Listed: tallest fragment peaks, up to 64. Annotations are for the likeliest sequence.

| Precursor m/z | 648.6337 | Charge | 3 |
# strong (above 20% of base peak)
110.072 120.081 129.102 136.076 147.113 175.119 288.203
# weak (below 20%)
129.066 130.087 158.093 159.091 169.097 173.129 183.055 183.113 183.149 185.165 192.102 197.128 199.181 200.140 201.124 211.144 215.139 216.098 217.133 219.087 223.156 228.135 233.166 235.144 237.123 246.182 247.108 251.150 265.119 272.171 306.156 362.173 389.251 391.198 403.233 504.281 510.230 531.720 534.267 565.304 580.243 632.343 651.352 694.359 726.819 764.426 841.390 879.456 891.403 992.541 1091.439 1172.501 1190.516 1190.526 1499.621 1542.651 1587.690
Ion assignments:
F immonium	120.081
y1-H2O	129.102
y1-NH3	130.087
Y immonium	136.076
y1	147.113
a2	237.123
y2	246.182
b2-H2O	247.108
b2	265.119
NLY internal	391.198
b9	1091.439
y10-H2O	1172.501
y10	1190.516
b12	1499.621
Interpretation: YTNLYVPSDFFNAQVK with a calcium ion in place of two protons (+37.947 Da) (unlocalised)
Match confidence: 0.40
Also possible: none of these (prob. 0.60)

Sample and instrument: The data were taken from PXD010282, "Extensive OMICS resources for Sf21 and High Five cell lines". Organisms in this study: Spodoptera frugiperda and Trichoplusia ni. The sample: strain: Sf21; material: cells; extract: tryptic peptides, high pH reversed-phase prefractionated; method: MaxQuant Andromeda peak list, HCD FTMS. The enzyme used for digestion was trypsin. The software merged each recognised isotope cluster into one peak at charge 1.